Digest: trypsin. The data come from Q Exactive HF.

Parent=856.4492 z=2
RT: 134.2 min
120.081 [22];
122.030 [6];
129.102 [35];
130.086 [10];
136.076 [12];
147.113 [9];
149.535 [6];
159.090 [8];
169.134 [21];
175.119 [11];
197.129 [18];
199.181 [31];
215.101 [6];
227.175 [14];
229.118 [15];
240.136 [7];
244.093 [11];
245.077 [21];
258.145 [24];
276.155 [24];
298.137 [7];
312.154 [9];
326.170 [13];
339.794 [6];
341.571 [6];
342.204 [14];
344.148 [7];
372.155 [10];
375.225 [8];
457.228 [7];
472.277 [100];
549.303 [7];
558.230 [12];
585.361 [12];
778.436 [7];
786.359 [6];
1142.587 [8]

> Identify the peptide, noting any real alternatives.
ILDEVDQQWLPVEK, confident

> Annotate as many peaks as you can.
- 147.113: y1
- 276.155: y2
- 375.225: y3
- 472.277: y4
- 585.361: y5
- 1142.587: y9
- 227.175: b2
- 342.204: b3
- 129.102: y1-H2O
- 130.086: y1-NH3
- 258.145: y2-H2O
- 199.181: a2
- 169.134: internal PV-CO
- 197.129: internal PV
- 215.101: internal VD
- 229.118: internal LD
- 244.093: internal DQ
- 245.077: internal DE
- 326.170: internal PVE
- 344.148: internal DEV
- 457.228: internal LDEV
- 558.230: internal DQQW
- 159.090: imm W

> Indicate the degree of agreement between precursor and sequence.
The m/z calculates to 856.4487, so the error is +0.6 ppm.

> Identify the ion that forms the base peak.
The ion at m/z 472.277 is y4, corresponding to the last 4 residues (PVEK), charge 1+.